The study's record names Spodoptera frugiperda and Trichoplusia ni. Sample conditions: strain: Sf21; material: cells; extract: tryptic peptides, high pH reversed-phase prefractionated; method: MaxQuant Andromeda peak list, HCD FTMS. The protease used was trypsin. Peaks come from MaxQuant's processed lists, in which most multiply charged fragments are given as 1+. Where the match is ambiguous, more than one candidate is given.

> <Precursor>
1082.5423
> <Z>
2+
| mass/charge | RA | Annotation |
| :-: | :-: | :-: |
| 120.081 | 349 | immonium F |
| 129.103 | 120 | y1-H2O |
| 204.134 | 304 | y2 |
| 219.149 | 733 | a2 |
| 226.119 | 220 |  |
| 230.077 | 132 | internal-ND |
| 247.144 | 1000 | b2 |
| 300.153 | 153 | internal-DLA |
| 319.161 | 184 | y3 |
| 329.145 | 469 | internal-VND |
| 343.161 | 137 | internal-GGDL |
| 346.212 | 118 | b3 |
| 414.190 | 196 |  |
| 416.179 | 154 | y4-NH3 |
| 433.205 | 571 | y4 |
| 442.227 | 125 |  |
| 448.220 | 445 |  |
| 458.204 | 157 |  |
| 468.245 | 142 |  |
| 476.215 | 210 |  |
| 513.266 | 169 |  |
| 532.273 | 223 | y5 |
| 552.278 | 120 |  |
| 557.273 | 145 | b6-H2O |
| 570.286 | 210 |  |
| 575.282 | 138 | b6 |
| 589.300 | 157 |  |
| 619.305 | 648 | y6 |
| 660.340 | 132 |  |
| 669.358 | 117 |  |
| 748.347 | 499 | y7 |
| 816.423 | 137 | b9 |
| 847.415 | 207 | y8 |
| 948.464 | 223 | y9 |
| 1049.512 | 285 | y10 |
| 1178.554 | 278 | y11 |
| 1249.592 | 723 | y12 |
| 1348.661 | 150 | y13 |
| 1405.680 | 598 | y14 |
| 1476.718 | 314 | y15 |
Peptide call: VFVGGDLAGVAETTVESVNDGK, probability 0.99
Formula: C93H150N24O35 | Error: +0.2 ppm | Cleavages seen: 17 of 21 | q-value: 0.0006